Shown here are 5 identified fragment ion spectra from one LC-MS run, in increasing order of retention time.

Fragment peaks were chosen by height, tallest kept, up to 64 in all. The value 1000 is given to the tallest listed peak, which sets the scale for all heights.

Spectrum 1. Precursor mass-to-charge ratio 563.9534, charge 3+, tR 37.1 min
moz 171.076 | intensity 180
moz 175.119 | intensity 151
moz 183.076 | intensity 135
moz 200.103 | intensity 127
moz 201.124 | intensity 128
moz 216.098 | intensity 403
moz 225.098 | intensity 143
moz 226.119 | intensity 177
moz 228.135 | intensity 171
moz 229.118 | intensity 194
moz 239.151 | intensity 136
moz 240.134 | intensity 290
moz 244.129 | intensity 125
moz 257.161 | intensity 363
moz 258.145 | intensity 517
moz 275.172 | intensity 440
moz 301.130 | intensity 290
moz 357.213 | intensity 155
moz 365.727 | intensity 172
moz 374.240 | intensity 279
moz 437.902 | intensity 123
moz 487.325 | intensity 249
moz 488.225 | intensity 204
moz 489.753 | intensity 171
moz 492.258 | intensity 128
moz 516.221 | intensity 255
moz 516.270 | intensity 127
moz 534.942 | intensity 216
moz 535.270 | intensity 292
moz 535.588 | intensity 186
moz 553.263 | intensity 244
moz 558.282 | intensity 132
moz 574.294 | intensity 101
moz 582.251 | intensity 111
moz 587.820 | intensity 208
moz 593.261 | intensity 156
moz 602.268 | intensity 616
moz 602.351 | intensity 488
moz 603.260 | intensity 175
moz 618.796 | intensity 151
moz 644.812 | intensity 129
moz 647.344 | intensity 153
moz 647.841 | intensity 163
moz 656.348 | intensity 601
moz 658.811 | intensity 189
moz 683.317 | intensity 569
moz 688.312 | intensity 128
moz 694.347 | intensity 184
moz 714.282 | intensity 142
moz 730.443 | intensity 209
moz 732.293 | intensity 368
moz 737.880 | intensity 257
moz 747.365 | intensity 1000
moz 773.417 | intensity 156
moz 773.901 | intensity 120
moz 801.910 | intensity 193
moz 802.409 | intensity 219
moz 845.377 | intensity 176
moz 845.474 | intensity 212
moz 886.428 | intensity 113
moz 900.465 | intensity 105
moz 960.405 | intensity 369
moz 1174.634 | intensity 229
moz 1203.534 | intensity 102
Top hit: SGAYHSELDKDIVQK - firm, 99%
Assigned peaks:
moz 171.076 | intensity 180 | ann ?
moz 175.119 | intensity 151 | ann ?
moz 183.076 | intensity 135 | ann ?
moz 200.103 | intensity 127 | ann ?
moz 201.124 | intensity 128 | ann internal LD-28
moz 216.098 | intensity 403 | ann b(3)
moz 225.098 | intensity 143 | ann internal HS
moz 226.119 | intensity 177 | ann ?
moz 228.135 | intensity 171 | ann internal VQ
moz 229.118 | intensity 194 | ann internal LD
moz 239.151 | intensity 136 | ann ?
moz 240.134 | intensity 290 | ann ?
moz 244.129 | intensity 125 | ann internal DK
moz 257.161 | intensity 363 | ann y(2)-18
moz 258.145 | intensity 517 | ann y(2)-17
moz 275.172 | intensity 440 | ann y(2)
moz 301.130 | intensity 290 | ann internal YH
moz 357.213 | intensity 155 | ann y(3)-17
moz 365.727 | intensity 172 | ann y(6)^2
moz 374.240 | intensity 279 | ann y(3)
moz 437.902 | intensity 123 | ann ?
moz 487.325 | intensity 249 | ann y(4)
moz 488.225 | intensity 204 | ann a(5)
moz 489.753 | intensity 171 | ann ?
moz 492.258 | intensity 128 | ann y(12)^3
moz 516.221 | intensity 255 | ann b(5)
moz 516.270 | intensity 127 | ann ?
moz 534.942 | intensity 216 | ann y(14)^3
moz 535.270 | intensity 292 | ann ?
moz 535.588 | intensity 186 | ann ?
moz 553.263 | intensity 244 | ann ?
moz 558.282 | intensity 132 | ann parent-17^3
moz 574.294 | intensity 101 | ann ?
moz 582.251 | intensity 111 | ann ?
moz 587.820 | intensity 208 | ann y(10)^2
moz 593.261 | intensity 156 | ann b(11)-18^2
moz 602.268 | intensity 616 | ann b(11)^2
moz 602.351 | intensity 488 | ann y(5)
moz 603.260 | intensity 175 | ann ?
moz 618.796 | intensity 151 | ann ?
moz 644.812 | intensity 129 | ann ?
moz 647.344 | intensity 153 | ann y(11)-18^2
moz 647.841 | intensity 163 | ann y(11)-17^2
moz 656.348 | intensity 601 | ann y(11)^2
moz 658.811 | intensity 189 | ann b(12)^2
moz 683.317 | intensity 569 | ann ?
moz 688.312 | intensity 128 | ann ?
moz 694.347 | intensity 184 | ann ?
moz 714.282 | intensity 142 | ann b(7)-18
moz 730.443 | intensity 209 | ann y(6)
moz 732.293 | intensity 368 | ann b(7)
moz 737.880 | intensity 257 | ann y(12)^2
moz 747.365 | intensity 1000 | ann ?
moz 773.417 | intensity 156 | ann ?
moz 773.901 | intensity 120 | ann ?
moz 801.910 | intensity 193 | ann y(14)^2
moz 802.409 | intensity 219 | ann y(14)^2 13C
moz 845.377 | intensity 176 | ann b(8)
moz 845.474 | intensity 212 | ann y(7)
moz 886.428 | intensity 113 | ann ?
moz 900.465 | intensity 105 | ann ?
moz 960.405 | intensity 369 | ann b(9)
moz 1174.634 | intensity 229 | ann y(10)
moz 1203.534 | intensity 102 | ann b(11)

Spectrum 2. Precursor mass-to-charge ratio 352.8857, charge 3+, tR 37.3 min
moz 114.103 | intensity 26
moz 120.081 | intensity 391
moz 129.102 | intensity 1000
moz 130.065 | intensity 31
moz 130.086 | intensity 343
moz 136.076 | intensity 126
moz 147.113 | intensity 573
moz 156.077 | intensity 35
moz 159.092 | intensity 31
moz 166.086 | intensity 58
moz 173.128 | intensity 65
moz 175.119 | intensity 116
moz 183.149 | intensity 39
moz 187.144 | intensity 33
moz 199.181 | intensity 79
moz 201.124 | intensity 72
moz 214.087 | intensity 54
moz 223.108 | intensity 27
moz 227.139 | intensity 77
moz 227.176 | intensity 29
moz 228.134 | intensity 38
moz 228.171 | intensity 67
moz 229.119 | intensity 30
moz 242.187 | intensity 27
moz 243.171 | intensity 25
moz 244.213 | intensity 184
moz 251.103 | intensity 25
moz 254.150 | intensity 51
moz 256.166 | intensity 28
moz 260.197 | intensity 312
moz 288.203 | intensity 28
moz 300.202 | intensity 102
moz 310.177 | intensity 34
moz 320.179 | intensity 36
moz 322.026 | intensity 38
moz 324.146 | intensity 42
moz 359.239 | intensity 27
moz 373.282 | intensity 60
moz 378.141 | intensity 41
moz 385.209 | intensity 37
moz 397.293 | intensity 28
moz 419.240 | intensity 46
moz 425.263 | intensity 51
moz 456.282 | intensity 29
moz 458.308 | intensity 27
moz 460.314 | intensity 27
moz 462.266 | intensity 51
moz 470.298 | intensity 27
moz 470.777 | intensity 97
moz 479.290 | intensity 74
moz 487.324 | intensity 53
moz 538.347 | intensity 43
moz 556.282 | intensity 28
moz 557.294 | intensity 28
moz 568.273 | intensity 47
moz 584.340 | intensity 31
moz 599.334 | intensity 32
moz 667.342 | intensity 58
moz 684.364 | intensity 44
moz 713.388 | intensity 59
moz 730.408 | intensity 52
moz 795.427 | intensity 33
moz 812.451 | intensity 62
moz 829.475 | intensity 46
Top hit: VKVENNLLK - firm, 99%
Assigned peaks:
moz 114.103 | intensity 26 | ann ?
moz 120.081 | intensity 391 | ann ?
moz 129.102 | intensity 1000 | ann y(1)-18
moz 130.065 | intensity 31 | ann ?
moz 130.086 | intensity 343 | ann y(1)-17
moz 136.076 | intensity 126 | ann ?
moz 147.113 | intensity 573 | ann y(1)
moz 156.077 | intensity 35 | ann ?
moz 159.092 | intensity 31 | ann ?
moz 166.086 | intensity 58 | ann ?
moz 173.128 | intensity 65 | ann ?
moz 175.119 | intensity 116 | ann ?
moz 183.149 | intensity 39 | ann ?
moz 187.144 | intensity 33 | ann y(3)^2
moz 199.181 | intensity 79 | ann ?
moz 201.124 | intensity 72 | ann ?
moz 214.087 | intensity 54 | ann ?
moz 223.108 | intensity 27 | ann ?
moz 227.139 | intensity 77 | ann ?
moz 227.176 | intensity 29 | ann ?
moz 228.134 | intensity 38 | ann ?
moz 228.171 | intensity 67 | ann b(2)
moz 229.119 | intensity 30 | ann ?
moz 242.187 | intensity 27 | ann y(2)-18
moz 243.171 | intensity 25 | ann y(2)-17
moz 244.213 | intensity 184 | ann ?
moz 251.103 | intensity 25 | ann ?
moz 254.150 | intensity 51 | ann ?
moz 256.166 | intensity 28 | ann ?
moz 260.197 | intensity 312 | ann y(2)
moz 288.203 | intensity 28 | ann ?
moz 300.202 | intensity 102 | ann ?
moz 310.177 | intensity 34 | ann ?
moz 320.179 | intensity 36 | ann ?
moz 322.026 | intensity 38 | ann ?
moz 324.146 | intensity 42 | ann ?
moz 359.239 | intensity 27 | ann ?
moz 373.282 | intensity 60 | ann y(3)
moz 378.141 | intensity 41 | ann ?
moz 385.209 | intensity 37 | ann ?
moz 397.293 | intensity 28 | ann ?
moz 419.240 | intensity 46 | ann ?
moz 425.263 | intensity 51 | ann ?
moz 456.282 | intensity 29 | ann b(4)
moz 458.308 | intensity 27 | ann ?
moz 460.314 | intensity 27 | ann ?
moz 462.266 | intensity 51 | ann ?
moz 470.298 | intensity 27 | ann y(4)-17
moz 470.777 | intensity 97 | ann y(8)-17^2
moz 479.290 | intensity 74 | ann y(8)^2
moz 487.324 | intensity 53 | ann y(4)
moz 538.347 | intensity 43 | ann ?
moz 556.282 | intensity 28 | ann ?
moz 557.294 | intensity 28 | ann ?
moz 568.273 | intensity 47 | ann ?
moz 584.340 | intensity 31 | ann y(5)-17
moz 599.334 | intensity 32 | ann ?
moz 667.342 | intensity 58 | ann b(6)-17
moz 684.364 | intensity 44 | ann b(6)
moz 713.388 | intensity 59 | ann y(6)-17
moz 730.408 | intensity 52 | ann y(6)
moz 795.427 | intensity 33 | ann ?
moz 812.451 | intensity 62 | ann y(7)-17
moz 829.475 | intensity 46 | ann y(7)

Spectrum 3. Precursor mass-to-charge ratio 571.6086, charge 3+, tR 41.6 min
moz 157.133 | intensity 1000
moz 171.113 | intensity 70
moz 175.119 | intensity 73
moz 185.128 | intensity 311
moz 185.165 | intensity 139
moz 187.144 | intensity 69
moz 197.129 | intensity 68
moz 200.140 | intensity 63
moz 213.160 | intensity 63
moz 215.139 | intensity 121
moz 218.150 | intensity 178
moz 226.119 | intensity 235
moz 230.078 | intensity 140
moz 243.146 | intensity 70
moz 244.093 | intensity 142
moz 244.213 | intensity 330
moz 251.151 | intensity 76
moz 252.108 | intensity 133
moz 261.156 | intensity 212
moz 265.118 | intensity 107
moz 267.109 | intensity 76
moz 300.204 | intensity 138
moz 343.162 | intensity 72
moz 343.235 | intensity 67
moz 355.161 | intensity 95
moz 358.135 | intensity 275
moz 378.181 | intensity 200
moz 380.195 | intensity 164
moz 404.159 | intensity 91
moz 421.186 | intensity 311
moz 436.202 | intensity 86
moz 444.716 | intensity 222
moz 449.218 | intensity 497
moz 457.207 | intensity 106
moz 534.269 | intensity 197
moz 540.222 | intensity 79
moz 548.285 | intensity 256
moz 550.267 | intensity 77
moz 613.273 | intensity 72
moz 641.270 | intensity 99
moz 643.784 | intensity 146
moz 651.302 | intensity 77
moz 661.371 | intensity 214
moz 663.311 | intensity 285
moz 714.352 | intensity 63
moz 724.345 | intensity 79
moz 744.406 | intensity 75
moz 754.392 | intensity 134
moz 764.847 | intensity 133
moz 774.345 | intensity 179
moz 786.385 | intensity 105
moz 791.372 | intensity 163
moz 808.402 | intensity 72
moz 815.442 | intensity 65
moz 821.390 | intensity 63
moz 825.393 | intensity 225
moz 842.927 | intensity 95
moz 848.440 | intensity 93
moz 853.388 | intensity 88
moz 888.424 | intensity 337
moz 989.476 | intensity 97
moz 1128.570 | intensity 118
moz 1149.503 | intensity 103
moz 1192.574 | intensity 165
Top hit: ALLEHC(cam)TPQEIC(cam)NK - firm, 99%
Assigned peaks:
moz 157.133 | intensity 1000 | ann a(2)
moz 171.113 | intensity 70 | ann ?
moz 175.119 | intensity 73 | ann ?
moz 185.128 | intensity 311 | ann b(2)
moz 185.165 | intensity 139 | ann ?
moz 187.144 | intensity 69 | ann ?
moz 197.129 | intensity 68 | ann ?
moz 200.140 | intensity 63 | ann ?
moz 213.160 | intensity 63 | ann ?
moz 215.139 | intensity 121 | ann ?
moz 218.150 | intensity 178 | ann ?
moz 226.119 | intensity 235 | ann internal PQ
moz 230.078 | intensity 140 | ann ?
moz 243.146 | intensity 70 | ann y(2)-18
moz 244.093 | intensity 142 | ann ?
moz 244.213 | intensity 330 | ann ?
moz 251.151 | intensity 76 | ann ?
moz 252.108 | intensity 133 | ann ?
moz 261.156 | intensity 212 | ann y(2)
moz 265.118 | intensity 107 | ann ?
moz 267.109 | intensity 76 | ann internal EH
moz 300.204 | intensity 138 | ann ?
moz 343.162 | intensity 72 | ann ?
moz 343.235 | intensity 67 | ann ?
moz 355.161 | intensity 95 | ann internal PQE
moz 358.135 | intensity 275 | ann ?
moz 378.181 | intensity 200 | ann ?
moz 380.195 | intensity 164 | ann internal LEH
moz 404.159 | intensity 91 | ann y(3)-17
moz 421.186 | intensity 311 | ann y(3)
moz 436.202 | intensity 86 | ann y(7)-17^2
moz 444.716 | intensity 222 | ann y(7)^2
moz 449.218 | intensity 497 | ann ?
moz 457.207 | intensity 106 | ann ?
moz 534.269 | intensity 197 | ann y(4)
moz 540.222 | intensity 79 | ann internal LEHC(cam)
moz 548.285 | intensity 256 | ann ?
moz 550.267 | intensity 77 | ann ?
moz 613.273 | intensity 72 | ann ?
moz 641.270 | intensity 99 | ann ?
moz 643.784 | intensity 146 | ann y(10)^2
moz 651.302 | intensity 77 | ann ?
moz 661.371 | intensity 214 | ann ?
moz 663.311 | intensity 285 | ann y(5)
moz 714.352 | intensity 63 | ann ?
moz 724.345 | intensity 79 | ann b(6)
moz 744.406 | intensity 75 | ann ?
moz 754.392 | intensity 134 | ann ?
moz 764.847 | intensity 133 | ann y(12)^2
moz 774.345 | intensity 179 | ann y(6)-17
moz 786.385 | intensity 105 | ann ?
moz 791.372 | intensity 163 | ann y(6)
moz 808.402 | intensity 72 | ann ?
moz 815.442 | intensity 65 | ann ?
moz 821.390 | intensity 63 | ann y(13)^2
moz 825.393 | intensity 225 | ann b(7)
moz 842.927 | intensity 95 | ann ?
moz 848.440 | intensity 93 | ann ?
moz 853.388 | intensity 88 | ann ?
moz 888.424 | intensity 337 | ann y(7)
moz 989.476 | intensity 97 | ann y(8)
moz 1128.570 | intensity 118 | ann ?
moz 1149.503 | intensity 103 | ann y(9)
moz 1192.574 | intensity 165 | ann ?
Apparently also in the isolation window: AANDQVIHNKPSEAM(ox)LVAC(cam)AK, 4+, precursor 571.54. Ions: y(2) 218.150 | y(3) 378.181 | y(4) 449.218 | y(5) 548.285 | y(6) 661.371 | y(7) 808.402 | y(11) 1192.574

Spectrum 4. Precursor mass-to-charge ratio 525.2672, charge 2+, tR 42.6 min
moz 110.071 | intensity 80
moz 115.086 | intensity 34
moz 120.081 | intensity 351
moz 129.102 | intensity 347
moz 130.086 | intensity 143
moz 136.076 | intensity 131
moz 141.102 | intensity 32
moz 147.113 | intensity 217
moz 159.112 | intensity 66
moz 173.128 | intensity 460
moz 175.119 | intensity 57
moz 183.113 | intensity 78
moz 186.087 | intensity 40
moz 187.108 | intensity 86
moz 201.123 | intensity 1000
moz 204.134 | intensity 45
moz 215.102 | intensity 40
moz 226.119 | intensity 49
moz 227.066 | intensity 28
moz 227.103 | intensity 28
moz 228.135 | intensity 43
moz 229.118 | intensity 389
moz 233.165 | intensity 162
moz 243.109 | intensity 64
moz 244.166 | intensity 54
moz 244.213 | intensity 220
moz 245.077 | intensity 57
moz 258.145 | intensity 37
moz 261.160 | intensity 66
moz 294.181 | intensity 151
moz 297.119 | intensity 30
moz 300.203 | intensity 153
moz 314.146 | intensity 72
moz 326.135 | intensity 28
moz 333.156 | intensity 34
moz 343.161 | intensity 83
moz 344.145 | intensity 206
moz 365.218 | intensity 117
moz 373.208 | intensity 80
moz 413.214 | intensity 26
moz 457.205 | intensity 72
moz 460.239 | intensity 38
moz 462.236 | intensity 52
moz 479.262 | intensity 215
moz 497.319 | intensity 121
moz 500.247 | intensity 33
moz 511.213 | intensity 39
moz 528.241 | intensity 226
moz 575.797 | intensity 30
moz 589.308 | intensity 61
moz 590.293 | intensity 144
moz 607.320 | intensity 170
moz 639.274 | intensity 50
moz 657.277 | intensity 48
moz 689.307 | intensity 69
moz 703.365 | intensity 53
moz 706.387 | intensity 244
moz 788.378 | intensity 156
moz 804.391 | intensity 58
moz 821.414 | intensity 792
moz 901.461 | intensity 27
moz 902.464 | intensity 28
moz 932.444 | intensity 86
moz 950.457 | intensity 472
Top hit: VEDVQNAFK - firm, 99%
Assigned peaks:
moz 110.071 | intensity 80 | ann ?
moz 115.086 | intensity 34 | ann ?
moz 120.081 | intensity 351 | ann immonium F
moz 129.102 | intensity 347 | ann y(1)-18
moz 130.086 | intensity 143 | ann y(1)-17
moz 136.076 | intensity 131 | ann ?
moz 141.102 | intensity 32 | ann ?
moz 147.113 | intensity 217 | ann y(1)
moz 159.112 | intensity 66 | ann ?
moz 173.128 | intensity 460 | ann ?
moz 175.119 | intensity 57 | ann ?
moz 183.113 | intensity 78 | ann ?
moz 186.087 | intensity 40 | ann internal NA
moz 187.108 | intensity 86 | ann internal DV-28
moz 201.123 | intensity 1000 | ann a(2)
moz 204.134 | intensity 45 | ann ?
moz 215.102 | intensity 40 | ann internal DV
moz 226.119 | intensity 49 | ann ?
moz 227.066 | intensity 28 | ann internal ED-18
moz 227.103 | intensity 28 | ann ?
moz 228.135 | intensity 43 | ann internal VQ
moz 229.118 | intensity 389 | ann b(2)
moz 233.165 | intensity 162 | ann ?
moz 243.109 | intensity 64 | ann internal QN
moz 244.166 | intensity 54 | ann ?
moz 244.213 | intensity 220 | ann ?
moz 245.077 | intensity 57 | ann internal ED
moz 258.145 | intensity 37 | ann ?
moz 261.160 | intensity 66 | ann ?
moz 294.181 | intensity 151 | ann y(2)
moz 297.119 | intensity 30 | ann ?
moz 300.203 | intensity 153 | ann ?
moz 314.146 | intensity 72 | ann internal QNA
moz 326.135 | intensity 28 | ann b(3)-18
moz 333.156 | intensity 34 | ann internal NAF
moz 343.161 | intensity 83 | ann internal DVQ
moz 344.145 | intensity 206 | ann b(3)
moz 365.218 | intensity 117 | ann y(3)
moz 373.208 | intensity 80 | ann ?
moz 413.214 | intensity 26 | ann internal VQNA
moz 457.205 | intensity 72 | ann internal DVQN
moz 460.239 | intensity 38 | ann ?
moz 462.236 | intensity 52 | ann y(4)-17
moz 479.262 | intensity 215 | ann y(4)
moz 497.319 | intensity 121 | ann ?
moz 500.247 | intensity 33 | ann ?
moz 511.213 | intensity 39 | ann ?
moz 528.241 | intensity 226 | ann ?
moz 575.797 | intensity 30 | ann ?
moz 589.308 | intensity 61 | ann ?
moz 590.293 | intensity 144 | ann y(5)-17
moz 607.320 | intensity 170 | ann y(5)
moz 639.274 | intensity 50 | ann ?
moz 657.277 | intensity 48 | ann ?
moz 689.307 | intensity 69 | ann ?
moz 703.365 | intensity 53 | ann ?
moz 706.387 | intensity 244 | ann y(6)
moz 788.378 | intensity 156 | ann ?
moz 804.391 | intensity 58 | ann y(7)-17
moz 821.414 | intensity 792 | ann y(7)
moz 901.461 | intensity 27 | ann ?
moz 902.464 | intensity 28 | ann ?
moz 932.444 | intensity 86 | ann y(8)-18
moz 950.457 | intensity 472 | ann y(8)

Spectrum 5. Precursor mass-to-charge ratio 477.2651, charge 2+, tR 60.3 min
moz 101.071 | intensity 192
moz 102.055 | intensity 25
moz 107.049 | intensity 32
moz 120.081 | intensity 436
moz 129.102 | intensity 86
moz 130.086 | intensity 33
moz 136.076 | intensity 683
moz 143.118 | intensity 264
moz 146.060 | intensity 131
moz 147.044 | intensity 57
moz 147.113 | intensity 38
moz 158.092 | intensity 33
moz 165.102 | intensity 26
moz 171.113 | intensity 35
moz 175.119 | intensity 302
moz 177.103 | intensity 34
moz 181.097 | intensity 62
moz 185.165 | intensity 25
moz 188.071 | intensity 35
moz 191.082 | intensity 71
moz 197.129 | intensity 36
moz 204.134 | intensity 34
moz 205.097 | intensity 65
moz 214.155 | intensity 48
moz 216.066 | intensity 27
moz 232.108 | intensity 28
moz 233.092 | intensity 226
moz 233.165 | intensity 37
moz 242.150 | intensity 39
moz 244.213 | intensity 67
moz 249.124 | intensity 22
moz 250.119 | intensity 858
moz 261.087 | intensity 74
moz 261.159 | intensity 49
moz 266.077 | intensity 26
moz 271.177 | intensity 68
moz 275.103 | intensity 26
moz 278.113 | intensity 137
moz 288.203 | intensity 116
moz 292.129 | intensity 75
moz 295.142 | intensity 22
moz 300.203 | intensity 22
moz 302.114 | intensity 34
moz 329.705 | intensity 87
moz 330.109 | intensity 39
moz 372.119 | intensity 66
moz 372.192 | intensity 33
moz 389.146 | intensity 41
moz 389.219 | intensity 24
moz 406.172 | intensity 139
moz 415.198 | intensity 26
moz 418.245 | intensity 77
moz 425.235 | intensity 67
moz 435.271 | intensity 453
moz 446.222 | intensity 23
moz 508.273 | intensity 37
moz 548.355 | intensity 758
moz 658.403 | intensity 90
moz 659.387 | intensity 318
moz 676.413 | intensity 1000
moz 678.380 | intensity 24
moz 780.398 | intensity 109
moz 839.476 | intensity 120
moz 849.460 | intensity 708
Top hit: NYQIFLR - firm, 99%
Assigned peaks:
moz 101.071 | intensity 192 | ann immonium Q
moz 102.055 | intensity 25 | ann ?
moz 107.049 | intensity 32 | ann ?
moz 120.081 | intensity 436 | ann immonium F
moz 129.102 | intensity 86 | ann ?
moz 130.086 | intensity 33 | ann ?
moz 136.076 | intensity 683 | ann immonium Y
moz 143.118 | intensity 264 | ann ?
moz 146.060 | intensity 131 | ann ?
moz 147.044 | intensity 57 | ann ?
moz 147.113 | intensity 38 | ann ?
moz 158.092 | intensity 33 | ann y(1)-17
moz 165.102 | intensity 26 | ann ?
moz 171.113 | intensity 35 | ann ?
moz 175.119 | intensity 302 | ann y(1)
moz 177.103 | intensity 34 | ann ?
moz 181.097 | intensity 62 | ann ?
moz 185.165 | intensity 25 | ann ?
moz 188.071 | intensity 35 | ann ?
moz 191.082 | intensity 71 | ann ?
moz 197.129 | intensity 36 | ann ?
moz 204.134 | intensity 34 | ann ?
moz 205.097 | intensity 65 | ann ?
moz 214.155 | intensity 48 | ann internal QI-28
moz 216.066 | intensity 27 | ann ?
moz 232.108 | intensity 28 | ann ?
moz 233.092 | intensity 226 | ann ?
moz 233.165 | intensity 37 | ann internal IF-28
moz 242.150 | intensity 39 | ann internal QI
moz 244.213 | intensity 67 | ann ?
moz 249.124 | intensity 22 | ann ?
moz 250.119 | intensity 858 | ann a(2)
moz 261.087 | intensity 74 | ann b(2)-17
moz 261.159 | intensity 49 | ann internal IF
moz 266.077 | intensity 26 | ann ?
moz 271.177 | intensity 68 | ann y(2)-17
moz 275.103 | intensity 26 | ann ?
moz 278.113 | intensity 137 | ann b(2)
moz 288.203 | intensity 116 | ann y(2)
moz 292.129 | intensity 75 | ann internal YQ
moz 295.142 | intensity 22 | ann ?
moz 300.203 | intensity 22 | ann ?
moz 302.114 | intensity 34 | ann ?
moz 329.705 | intensity 87 | ann ?
moz 330.109 | intensity 39 | ann ?
moz 372.119 | intensity 66 | ann ?
moz 372.192 | intensity 33 | ann ?
moz 389.146 | intensity 41 | ann b(3)-17
moz 389.219 | intensity 24 | ann internal QIF
moz 406.172 | intensity 139 | ann b(3)
moz 415.198 | intensity 26 | ann ?
moz 418.245 | intensity 77 | ann y(3)-17
moz 425.235 | intensity 67 | ann ?
moz 435.271 | intensity 453 | ann y(3)
moz 446.222 | intensity 23 | ann ?
moz 508.273 | intensity 37 | ann ?
moz 548.355 | intensity 758 | ann y(4)
moz 658.403 | intensity 90 | ann ?
moz 659.387 | intensity 318 | ann y(5)-17
moz 676.413 | intensity 1000 | ann y(5)
moz 678.380 | intensity 24 | ann ?
moz 780.398 | intensity 109 | ann ?
moz 839.476 | intensity 120 | ann y(6)
moz 849.460 | intensity 708 | ann ?

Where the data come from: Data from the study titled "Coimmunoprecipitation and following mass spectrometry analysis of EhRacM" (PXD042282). The sample is from Entamoeba histolytica HM-1:IMSS. Sample details: strain: HM-1:IMSS; material: trophozoites; genotype: HA-EhRacM overexpression; treatment: DSP crosslinking; medium: BIS medium; extract: anti-HA co-immunoprecipitation eluate. Protein digestion was performed with trypsin. Mass spectrometer: Orbitrap Fusion Lumos.